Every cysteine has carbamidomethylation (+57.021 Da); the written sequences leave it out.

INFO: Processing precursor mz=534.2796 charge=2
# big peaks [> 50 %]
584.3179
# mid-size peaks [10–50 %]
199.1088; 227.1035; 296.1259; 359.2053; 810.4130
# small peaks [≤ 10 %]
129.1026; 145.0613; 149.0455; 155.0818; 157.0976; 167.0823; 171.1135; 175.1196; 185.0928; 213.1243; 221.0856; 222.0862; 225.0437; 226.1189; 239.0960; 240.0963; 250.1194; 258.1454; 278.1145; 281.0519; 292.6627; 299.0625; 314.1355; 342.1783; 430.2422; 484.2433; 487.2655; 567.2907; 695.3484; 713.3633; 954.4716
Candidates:
#1 LGSPEPGAPSR (99%)
Calculated monoisotopic mass: 1066.5407 Da
Protein match: Erythroferrone (ERFE, Q4G0M1)
Location: 27-37
Taxon: Homo sapiens
Residues the ladder does not order: P9-S10
Peak labels: 145.0613 int. GS | 155.0818 int. PG | 157.0976 int. SP-28 | 167.0823 int. SP-18 | 171.1135 b2 | 175.1196 y1 | 185.0928 int. SP | 199.1088 int. PE-28 | 226.1189 int. PGA | 227.1035 int. PE | 258.1454 b3 | 292.6627 y6(2+) | 296.1259 int. SPE-18 | 314.1355 int. SPE | 342.1783 y3-17 | 359.2053 y3 | 430.2422 y4 | 484.2433 b5 | 487.2655 y5 | 567.2907 y6-17 | 584.3179 y6 | 695.3484 y7-18 | 713.3633 y7 | 810.4130 y8 | 954.4716 y10

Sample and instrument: Source organism: Homo sapiens. Fragmentation used: HCD.